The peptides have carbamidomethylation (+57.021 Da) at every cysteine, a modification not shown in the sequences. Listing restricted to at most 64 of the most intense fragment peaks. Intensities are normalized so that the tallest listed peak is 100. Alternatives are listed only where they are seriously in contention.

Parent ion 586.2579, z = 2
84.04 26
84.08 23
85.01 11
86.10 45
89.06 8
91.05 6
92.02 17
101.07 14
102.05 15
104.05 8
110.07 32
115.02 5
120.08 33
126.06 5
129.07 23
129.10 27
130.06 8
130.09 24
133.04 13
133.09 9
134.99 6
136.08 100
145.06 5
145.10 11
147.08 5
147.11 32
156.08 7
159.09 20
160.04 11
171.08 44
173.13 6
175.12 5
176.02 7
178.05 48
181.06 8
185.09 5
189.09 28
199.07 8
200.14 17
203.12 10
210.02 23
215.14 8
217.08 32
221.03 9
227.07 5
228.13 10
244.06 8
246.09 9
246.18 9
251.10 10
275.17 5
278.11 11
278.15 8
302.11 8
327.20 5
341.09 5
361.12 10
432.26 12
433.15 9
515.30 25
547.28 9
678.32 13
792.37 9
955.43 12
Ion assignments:
136.08 → imm. Y
147.11 → y1
217.08 → b2
189.09 → a2
129.10 → y1-H2O
130.09 → y1-NH3
84.08 → imm. K-NH3
159.09 → imm. W
678.32 → y5
432.26 → y3
955.43 → y7
361.12 → NMD internal
792.37 → y6
547.28 → y4
246.18 → y2
433.15 → MDW internal
104.05 → imm. M
199.07 → b2-H2O
Likeliest peptide: TDYNMDWVK
Probability: 0.99
Modified residues: none | Calculated monoisotopic mass: 1170.5016 Da | Precursor mass error: -0.3 ppm | Bond coverage: 7 of 8 | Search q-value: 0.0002 | Protein: Immunoglobulin heavy variable V1-18 (Ighv1-18, A0A0A6YXN4) | Location: 49-57 | Species: Mus musculus | Precursor neutral mass: 1170.501 Da

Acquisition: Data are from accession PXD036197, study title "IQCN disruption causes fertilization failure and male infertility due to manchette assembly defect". Organism: Mus musculus. Recorded for this sample: strain: C57BL/6J; material: testis; time: 8 weeks of age; extract: calmodulin immunoprecipitation eluate. Enzyme used for proteolysis: trypsin. What were the spectra measured on? Q Exactive HF. Processing: isotope clusters collapsed and converted to charge 1; other peaks left as measured.